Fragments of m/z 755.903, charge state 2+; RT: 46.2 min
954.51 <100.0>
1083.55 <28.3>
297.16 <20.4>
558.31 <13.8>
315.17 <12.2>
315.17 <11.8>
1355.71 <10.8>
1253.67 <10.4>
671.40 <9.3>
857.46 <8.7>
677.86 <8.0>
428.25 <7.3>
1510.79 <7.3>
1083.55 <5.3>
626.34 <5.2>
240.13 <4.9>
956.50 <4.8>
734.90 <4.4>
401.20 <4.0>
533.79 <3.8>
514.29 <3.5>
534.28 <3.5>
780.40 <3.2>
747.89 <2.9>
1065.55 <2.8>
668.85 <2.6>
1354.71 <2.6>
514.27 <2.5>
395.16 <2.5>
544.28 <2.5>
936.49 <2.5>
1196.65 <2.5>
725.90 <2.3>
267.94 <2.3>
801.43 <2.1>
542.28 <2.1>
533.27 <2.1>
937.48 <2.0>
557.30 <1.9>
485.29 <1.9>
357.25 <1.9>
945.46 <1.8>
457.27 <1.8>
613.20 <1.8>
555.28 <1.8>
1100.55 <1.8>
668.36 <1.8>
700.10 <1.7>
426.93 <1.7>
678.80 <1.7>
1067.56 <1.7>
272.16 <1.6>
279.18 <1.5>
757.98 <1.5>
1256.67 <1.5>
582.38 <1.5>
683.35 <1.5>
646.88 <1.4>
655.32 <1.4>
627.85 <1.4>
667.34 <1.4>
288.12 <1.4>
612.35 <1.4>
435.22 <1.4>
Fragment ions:
954.51	y8
1083.55	y9
297.16	b3-H2O
558.31	y4
315.17	b3
1253.67	y11
671.40	y5
857.46	y7
677.86	y12++
428.25	b4
1510.79	p
240.13	b2-H2O
401.20	internal TGLE
1065.55	y9-H2O
668.85	b12++
1354.71	y12
544.28	internal PGELF
936.49	y8-H2O
1196.65	y10
542.28	y9++
533.27	y9-H2O++
937.48	y8-NH3
1100.55	b10
272.16	internal TGL
Proposed sequence: (+43.01)-LTGLEPGELFVHR
How sure: 0.90
Matched intensity: 70% | Backbone bonds with an ion: 10 of 12 | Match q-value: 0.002 | Organism: Escherichia coli | Neutral mass: 1509.791 Da | Residues whose order the peaks leave open: G7-E8, V11-H12

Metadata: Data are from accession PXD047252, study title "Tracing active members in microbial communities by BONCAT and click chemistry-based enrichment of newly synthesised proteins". Species in the dataset: Saccharomyces cerevisiae and Escherichia coli str. K-12 substr. W3110. The protein sample was treated with trypsin for digestion. The spectra were recorded on Bruker Daltonics timsTOF series.